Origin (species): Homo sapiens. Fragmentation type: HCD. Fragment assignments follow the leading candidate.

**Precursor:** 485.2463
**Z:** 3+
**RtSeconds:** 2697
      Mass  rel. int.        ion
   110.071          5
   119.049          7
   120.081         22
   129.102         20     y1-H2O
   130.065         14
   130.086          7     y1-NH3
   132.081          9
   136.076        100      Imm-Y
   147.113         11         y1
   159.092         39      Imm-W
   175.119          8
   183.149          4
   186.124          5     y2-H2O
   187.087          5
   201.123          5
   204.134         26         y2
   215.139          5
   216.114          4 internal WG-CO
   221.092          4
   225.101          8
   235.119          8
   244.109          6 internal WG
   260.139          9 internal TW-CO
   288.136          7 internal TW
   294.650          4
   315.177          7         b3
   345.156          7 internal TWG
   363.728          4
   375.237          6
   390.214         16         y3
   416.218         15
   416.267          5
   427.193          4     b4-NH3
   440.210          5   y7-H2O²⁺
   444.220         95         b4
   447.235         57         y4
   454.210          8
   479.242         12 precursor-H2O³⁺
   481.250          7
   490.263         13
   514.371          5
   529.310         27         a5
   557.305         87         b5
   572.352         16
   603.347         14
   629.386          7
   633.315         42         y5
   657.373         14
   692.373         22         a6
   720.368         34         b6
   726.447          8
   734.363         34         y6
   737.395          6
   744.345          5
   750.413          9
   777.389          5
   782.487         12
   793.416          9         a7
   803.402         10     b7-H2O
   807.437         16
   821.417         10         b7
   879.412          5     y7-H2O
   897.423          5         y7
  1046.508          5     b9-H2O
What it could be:
* RTGELYTWGWGK (very high)
Modified residues: none | Molecular formula: C68H96N18O18 | Calculated monoisotopic mass: 1452.7150 Da | Share of listed intensity explained: 72% | Backbone bonds with an ion: 9 of 11 | Protein: RCC1 domain-containing protein 1 (RCCD1, A6NED2) | Position in protein: 317-328 | Stretches of unproven order: R1-G3